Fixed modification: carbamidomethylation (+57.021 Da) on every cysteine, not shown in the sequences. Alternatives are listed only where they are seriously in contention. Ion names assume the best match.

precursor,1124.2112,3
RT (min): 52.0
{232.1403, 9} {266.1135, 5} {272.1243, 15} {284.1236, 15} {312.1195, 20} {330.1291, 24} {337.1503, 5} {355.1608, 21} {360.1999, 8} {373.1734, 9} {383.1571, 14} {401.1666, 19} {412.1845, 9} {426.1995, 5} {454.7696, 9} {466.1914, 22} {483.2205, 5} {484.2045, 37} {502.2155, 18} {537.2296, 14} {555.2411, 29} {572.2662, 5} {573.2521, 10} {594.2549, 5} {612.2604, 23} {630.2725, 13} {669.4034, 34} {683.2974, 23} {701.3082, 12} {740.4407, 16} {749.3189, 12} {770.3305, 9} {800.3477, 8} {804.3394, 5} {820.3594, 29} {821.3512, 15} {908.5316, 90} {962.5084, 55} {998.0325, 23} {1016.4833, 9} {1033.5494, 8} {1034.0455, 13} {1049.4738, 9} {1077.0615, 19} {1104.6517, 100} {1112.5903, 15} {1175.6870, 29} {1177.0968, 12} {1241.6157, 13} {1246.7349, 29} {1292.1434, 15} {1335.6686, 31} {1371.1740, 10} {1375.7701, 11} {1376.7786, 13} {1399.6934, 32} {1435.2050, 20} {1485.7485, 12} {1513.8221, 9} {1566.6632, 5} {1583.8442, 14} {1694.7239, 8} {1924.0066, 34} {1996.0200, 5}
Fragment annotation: 1104.6517: y11 | 908.5316: y9 | 962.5084: y20^2 | 484.2045: b5-18 | 1924.0066: y20 | 669.4034: y6 | 1399.6934: y30^2 | 1335.6686: y28^2 | 1175.6870: y12 | 1246.7349: y13 | 555.2411: b6-18 | 330.1291: b3 | 612.2604: b7-18 | 683.2974: b8-18 | 998.0325: y21^2 | 1435.2050: y31^2 | 312.1195: b3-18 | 401.1666: b4 | 1077.0615: y23^2 | 502.2155: b5 | 740.4407: y7 | 1292.1434: y27^2 | 272.1243: int AEA | 1112.5903: y24^2 | 383.1571: b4-18 | 1034.0455: y22^2+i | 1376.7786: y14+i | 630.2725: b7 | 1241.6157: y26^2 | 701.3082: b8 | 1485.7485: y32^2 | 1177.0968: y25^2 | 1375.7701: y14 | 573.2521: b6 | 1371.1740: y29^2 | 232.1403: y2 | 373.1734: a4 | 412.1845: int PAGDA | 770.3305: b9-18 | 454.7696: y9^2 | 360.1999: y3 | 1033.5494: y22^2
Best hit: EAEATAGASTEEASAAPAGDAHEAAPVPAAPVLQGR (secure, 99%)
Mods: none
Error: +1.3 ppm
Share of listed intensity explained: 80%
Bonds covered: 23 of 35
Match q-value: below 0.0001
Source protein: HTH HARE-type domain-containing protein (MXAN_4155, Q1D4U3)
Order not fixed by the main ion series: E1-E3, P17-H22, P26-V27, P28-A29, P31-L33, G35-R36

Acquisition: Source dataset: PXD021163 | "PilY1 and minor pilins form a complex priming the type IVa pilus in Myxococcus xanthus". Derived from Myxococcus xanthus DK 1622. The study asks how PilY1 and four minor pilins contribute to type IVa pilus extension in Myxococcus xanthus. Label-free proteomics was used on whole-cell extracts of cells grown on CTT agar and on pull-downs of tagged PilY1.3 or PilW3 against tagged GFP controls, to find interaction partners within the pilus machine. Conditions of this sample: strain: DK1622 derivative. Digestion of the proteins employed trypsin. Recorded on Q Exactive.